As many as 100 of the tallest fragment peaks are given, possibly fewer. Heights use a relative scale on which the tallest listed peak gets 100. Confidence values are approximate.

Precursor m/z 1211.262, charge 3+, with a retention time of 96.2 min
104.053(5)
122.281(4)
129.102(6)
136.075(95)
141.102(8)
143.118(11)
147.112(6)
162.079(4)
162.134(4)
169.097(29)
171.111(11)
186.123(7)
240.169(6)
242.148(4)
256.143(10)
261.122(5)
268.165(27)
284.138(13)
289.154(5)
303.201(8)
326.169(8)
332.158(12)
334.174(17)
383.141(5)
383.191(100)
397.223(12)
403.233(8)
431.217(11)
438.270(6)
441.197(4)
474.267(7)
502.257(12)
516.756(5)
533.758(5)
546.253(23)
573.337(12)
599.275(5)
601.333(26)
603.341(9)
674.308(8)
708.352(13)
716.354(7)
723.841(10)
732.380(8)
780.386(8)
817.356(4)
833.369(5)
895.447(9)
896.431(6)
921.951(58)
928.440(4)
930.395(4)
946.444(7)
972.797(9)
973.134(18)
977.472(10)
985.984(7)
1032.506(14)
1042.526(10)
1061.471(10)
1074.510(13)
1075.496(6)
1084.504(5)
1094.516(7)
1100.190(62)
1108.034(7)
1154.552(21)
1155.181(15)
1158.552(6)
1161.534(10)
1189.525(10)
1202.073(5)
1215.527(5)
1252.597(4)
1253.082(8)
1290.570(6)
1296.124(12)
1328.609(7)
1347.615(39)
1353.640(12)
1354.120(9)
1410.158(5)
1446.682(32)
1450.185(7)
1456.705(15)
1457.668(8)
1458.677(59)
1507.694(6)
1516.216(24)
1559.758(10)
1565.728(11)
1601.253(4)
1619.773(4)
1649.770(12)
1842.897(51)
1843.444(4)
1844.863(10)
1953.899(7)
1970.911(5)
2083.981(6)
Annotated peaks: 147.11 [y1 +K]; 303.20 [y3 +GV]; 603.34 [y6 +TAQ]; 732.38 [y7 +E]; 895.45 [y8 +Y]; 1032.51 [y9 +H]; 516.76 [y9(2+)]; 1161.53 [y10 +E]; 1290.57 [y11 +E]; 1347.62 [y12 +G]; 674.31 [y12(2+)]; 1446.68 [y13 +V]; 723.84 [y13(2+)]; 1559.76 [y14 +I]; 780.39 [y14(2+)]; 1842.90 [y16 +PW]; 921.95 [y16(2+)]; 1970.91 [y17 +Q]; 985.98 [y17(2+)]; 1042.53 [y18(2+) +L]; 1108.03 [y19(2+) +M]; 1158.55 [y20(2+) +T]; 1202.07 [y21(2+) +S]; 1252.60 [y22(2+) +T]; 1296.12 [y23(2+) +S]; 1353.64 [y24(2+) +D]; 1410.16 [y25(2+) +L]; 1458.68 [y26(2+) +P]; 1516.22 [y27(2+) +D]; 1649.77 [y30(2+) +PAV]; 1100.19 [y30(3+)]; 1154.55 [y31(3+) +Y]; 171.11 [b2 +GI]; 334.17 [b3 +Y]; 502.26 [b5 +PA]; 601.33 [b6 +V]; 716.35 [b7 +D]; 1565.73 [b28(2+)]; 1601.25 [b29(2+) +A]; 129.10 [y1-H2O]; 1953.90 [y17-NH3]; 977.47 [y17-NH3(2+)]; 1450.19 [y26-NH3(2+)]; 1507.69 [y27-NH3(2+)]; 143.12 [a2]; 474.27 [a5]; 573.34 [a6]; 141.10 [int PA-CO]; 169.10 [int PA]; 242.15 [int LQ]; 256.14 [int PW-CO]; 261.12 [int YP]; 268.17 [int PAV]; 284.14 [int PW]; 326.17 [int DPL]; 332.16 [int YPA]; 383.19 [int PAVD]; 397.22 [int PWI]; 441.20 [int DPLD]; 104.05 [imm(M)]; 136.08 [imm(Y)]
Candidate sequences:
1) GIYPAVDPLDSTSTMLQPWIVGEEHYETAQGVK, probability 99%
PTMs: none
Chemical formula: C163H247N39O53S
Matched intensity: 77%
Bond coverage: 28 of 32
Protein: ATP synthase subunit beta, chloroplastic (atpB, P06284)
Protein positions: 358-390
Protein's organism: Marchantia polymorpha
Neutral mass: 3630.764 Da
Order taken from the database: G1-I2, P4-A5, P18-W19, G31-V32

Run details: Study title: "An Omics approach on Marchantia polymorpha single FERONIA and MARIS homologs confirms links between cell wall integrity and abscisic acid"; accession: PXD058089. Species: Marchantia polymorpha. The sample: run type: fraction series; material: thallus with rhizoids; pooled conditions: Tak-1, Tak-2, Mpfer-1, Mpmri-1; extract: strong cation exchange fractionation; fraction: SCX fraction 6. Enzymatic digestion was performed using trypsin. Data were collected with HCD fragmentation on Q Exactive Plus.